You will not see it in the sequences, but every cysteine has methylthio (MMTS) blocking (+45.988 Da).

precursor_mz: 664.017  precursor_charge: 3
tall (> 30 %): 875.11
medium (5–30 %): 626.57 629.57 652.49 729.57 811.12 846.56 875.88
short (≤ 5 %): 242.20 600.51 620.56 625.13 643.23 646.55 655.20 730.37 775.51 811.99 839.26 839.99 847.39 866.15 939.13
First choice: LKGAYEEAQEQLEAVRR - very likely
Calculated monoisotopic mass: 1989.0280 Da | Matched intensity: 71% | Bond coverage: 6 of 16 | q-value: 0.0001 | Source protein: Myosin heavy chain, muscle (BEMITA_LOCUS1370, A0A9P0A0Z4) | Position in protein: 1486-1502 | Taxon: Bemisia tabaci | Precursor neutral mass: 1989.029 Da | Residues the ladder does not order: A8-R17
Marked peaks:
b2 242.20
y10^2 600.51
y16^3 626.57
y12^2 729.57
y13^2 811.12
y14^2 846.56
y15^2 875.11

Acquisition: The sample was obtained from Bemisia tabaci. Whole-body proteomes of nine laboratory-reared whitefly populations from two cryptic species (MEAM1 and MED) differing in their ability to transmit Tomato yellow leaf curl virus were compared. The aim was to find insect and bacterial symbiont proteins associated with efficient virus transmission, with three biological and three technical replicates per population. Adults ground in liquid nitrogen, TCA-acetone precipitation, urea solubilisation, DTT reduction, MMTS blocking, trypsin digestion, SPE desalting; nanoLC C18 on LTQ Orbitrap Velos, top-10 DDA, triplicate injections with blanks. The proteins underwent trypsin digestion. The measurements were made on LTQ Orbitrap Velos. Expect fragment mass errors of up to 0.5 m/z.